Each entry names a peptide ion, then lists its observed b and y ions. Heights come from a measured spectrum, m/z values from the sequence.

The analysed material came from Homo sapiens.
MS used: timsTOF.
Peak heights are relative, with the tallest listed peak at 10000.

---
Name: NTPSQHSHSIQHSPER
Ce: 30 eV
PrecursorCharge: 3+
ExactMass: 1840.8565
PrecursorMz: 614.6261
mz: [1177.571, 1090.539, 976.423, 953.480, 864.414, 813.890, 765.364, 753.364, 677.816, 657.819, 625.305, 609.286, 589.289, 545.773, 488.715, 488.246, 477.244, 401.214, 313.156]
intensity: [3833, 5166, 2666, 2250, 10000, 7666, 7749, 3584, 1000, 6001, 6167, 9668, 4583, 8081, 5752, 6831, 8999, 3916, 1917]
label: ["y10", "y9", "b9", "y8", "y15^2", "y14^2", "y13^2", "y6", "b12^2", "y11^2", "y5", "b11^2", "y10^2", "y9^2", "b9^2", "y4", "y8^2", "y3", "y5^2"]

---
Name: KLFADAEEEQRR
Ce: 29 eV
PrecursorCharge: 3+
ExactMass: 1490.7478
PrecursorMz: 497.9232
mz: [1033.484, 1032.470, 775.398, 717.364, 682.334, 625.792, 588.321, 581.275, 575.319, 552.257, 517.245, 516.739, 460.292, 459.279, 459.225, 423.707, 389.255]
intensity: [1875, 870, 1494, 1385, 7881, 10000, 2771, 1385, 2365, 3206, 1385, 2500, 1114, 1875, 4863, 2744, 3152]
label: ["b9", "y8", "b7", "y5", "y11^2", "y10^2", "y4", "b10^2", "b5", "y9^2", "b9^2", "y8^2", "b4", "y3", "y7^2", "y6^2", "b3"]

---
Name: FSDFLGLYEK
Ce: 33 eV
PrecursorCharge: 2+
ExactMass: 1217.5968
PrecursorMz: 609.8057
mz: [1071.536, 984.504, 869.477, 722.408, 667.309, 610.287, 609.324, 552.303, 497.203, 439.219, 350.135, 235.108]
intensity: [2805, 2169, 1482, 10000, 1641, 2751, 7251, 6880, 3916, 476, 3228, 2169]
label: ["y9", "y8", "y7", "y6", "b6", "b5", "y5", "y4", "b4", "y3", "b3", "b2"]

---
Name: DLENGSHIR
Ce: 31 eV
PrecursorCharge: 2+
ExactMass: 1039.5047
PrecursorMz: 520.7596
mz: [925.485, 812.401, 683.358, 569.315, 512.294, 425.262, 358.161, 288.203]
intensity: [3872, 5352, 10000, 6055, 4929, 3804, 9648, 5986]
label: ["y8", "y7", "y6", "y5", "y4", "y3", "b3", "y2"]

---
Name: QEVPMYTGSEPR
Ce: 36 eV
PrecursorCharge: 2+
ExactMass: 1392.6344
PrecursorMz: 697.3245
mz: [1037.472, 809.379, 646.315, 545.268, 357.177, 272.172, 258.108]
intensity: [5791, 4421, 8525, 7368, 7686, 10000, 6631]
label: ["y9", "y7", "y6", "y5", "b3", "y2", "b2"]

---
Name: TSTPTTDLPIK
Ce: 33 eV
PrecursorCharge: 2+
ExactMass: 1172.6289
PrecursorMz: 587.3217
mz: [1027.531, 985.556, 884.509, 787.456, 686.408, 470.334, 357.250]
intensity: [9102, 5059, 10000, 5732, 2585, 7529, 5396]
label: ["b10", "y9", "y8", "y7", "y6", "y4", "y3"]

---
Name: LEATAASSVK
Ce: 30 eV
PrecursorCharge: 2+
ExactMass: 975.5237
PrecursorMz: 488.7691
mz: [863.447, 734.404, 663.367, 562.320, 491.282, 420.245, 314.171]
intensity: [7646, 10000, 6963, 6567, 6860, 7354, 6177]
label: ["y9", "y8", "y7", "y6", "y5", "y4", "b3"]

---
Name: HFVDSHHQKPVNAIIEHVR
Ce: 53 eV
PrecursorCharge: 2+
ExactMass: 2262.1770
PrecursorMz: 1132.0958
mz: [1147.658, 1116.533, 988.438, 951.537, 860.380, 837.494, 723.321, 586.262, 499.230, 384.203, 285.135]
intensity: [5283, 4719, 6631, 4944, 2585, 1124, 4045, 6069, 6855, 10000, 1124]
label: ["y10", "b9", "b8", "y8", "b7", "y7", "b6", "b5", "b4", "b3", "b2"]

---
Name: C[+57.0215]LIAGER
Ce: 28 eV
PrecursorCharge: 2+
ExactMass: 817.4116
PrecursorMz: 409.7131
mz: [644.307, 545.304, 515.265, 387.206, 304.162, 175.119]
intensity: [2639, 4399, 4641, 10000, 5679, 7041]
label: ["b6", "y5", "b5", "b3", "y2", "y1"]

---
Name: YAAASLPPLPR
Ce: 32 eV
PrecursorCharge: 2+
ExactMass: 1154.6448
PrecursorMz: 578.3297
mz: [992.589, 921.552, 850.515, 779.477, 692.445, 579.361, 577.298, 482.309, 464.214, 377.182, 306.145, 235.108]
intensity: [1281, 2029, 1256, 3333, 2561, 10000, 1570, 2827, 2898, 652, 1014, 2729]
label: ["y10", "y9", "y8", "y7", "y6", "y5", "b6", "y4", "b5", "b4", "b3", "b2"]

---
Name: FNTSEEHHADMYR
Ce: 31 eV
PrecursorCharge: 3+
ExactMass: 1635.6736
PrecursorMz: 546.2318
mz: [929.405, 792.346, 745.310, 688.288, 655.287, 637.765, 594.249, 584.250, 529.727, 469.223, 396.677, 338.182]
intensity: [3635, 4546, 5454, 6440, 3789, 5605, 7803, 6895, 8560, 2803, 10000, 2197]
label: ["y7", "y6", "y12^2", "y11^2", "y5", "y10^2", "y9^2", "y4", "y8^2", "y3", "y6^2", "y2"]